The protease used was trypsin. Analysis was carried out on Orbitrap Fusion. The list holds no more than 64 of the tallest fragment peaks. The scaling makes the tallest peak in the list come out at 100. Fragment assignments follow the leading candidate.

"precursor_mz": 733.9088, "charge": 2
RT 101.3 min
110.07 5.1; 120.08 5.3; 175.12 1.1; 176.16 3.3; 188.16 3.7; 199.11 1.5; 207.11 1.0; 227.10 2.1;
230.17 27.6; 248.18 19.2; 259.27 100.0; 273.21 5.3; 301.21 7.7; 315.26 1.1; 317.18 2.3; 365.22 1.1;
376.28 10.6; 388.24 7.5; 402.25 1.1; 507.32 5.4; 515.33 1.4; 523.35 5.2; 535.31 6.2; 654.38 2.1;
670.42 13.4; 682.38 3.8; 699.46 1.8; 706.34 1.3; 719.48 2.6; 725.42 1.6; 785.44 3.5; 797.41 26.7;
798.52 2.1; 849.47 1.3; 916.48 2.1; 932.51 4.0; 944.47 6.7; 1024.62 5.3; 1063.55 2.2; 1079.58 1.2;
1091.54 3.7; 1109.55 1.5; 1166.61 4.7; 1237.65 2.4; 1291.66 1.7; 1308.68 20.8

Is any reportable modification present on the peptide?
Yes, as follows: a TMT 6/10/11-plex tag on the N-terminus and a TMT 6/10/11-plex tag on K8.

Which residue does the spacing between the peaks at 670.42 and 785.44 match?
Delta = 115.02; match: aspartate (D) (residue mass 115.03).

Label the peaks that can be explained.
y1 = 376.28 | y2 = 523.35 | y3 = 670.42 | y4 = 785.44 | y5 = 932.51 | y6 = 1079.58 | y7 = 1166.61 | b1 = 301.21 | b2 = 388.24 | b3 = 535.31 | b4 = 682.38 | b5 = 797.41 | b6 = 944.47 | b7 = 1091.54 | a1 = 273.21 | a3 = 507.32 | a4 = 654.38 | a6 = 916.48 | a7 = 1063.55 | imm(F) = 120.08 | cleaved tag = 230.17

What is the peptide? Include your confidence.
[+229.1629]-ASFFDFFK[+229.1629], probability 0.99

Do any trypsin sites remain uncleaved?
Zero missed sites.

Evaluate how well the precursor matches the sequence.
m/z calculated: 733.9078. Resulting error: +1.3 ppm.

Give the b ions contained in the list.
b1, b2, b3, b4, b5, b6 and b7.

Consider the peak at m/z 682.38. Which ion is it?
The signal at m/z 682.38 is annotated b4: the first 4 residues (ASFF), charge 1+.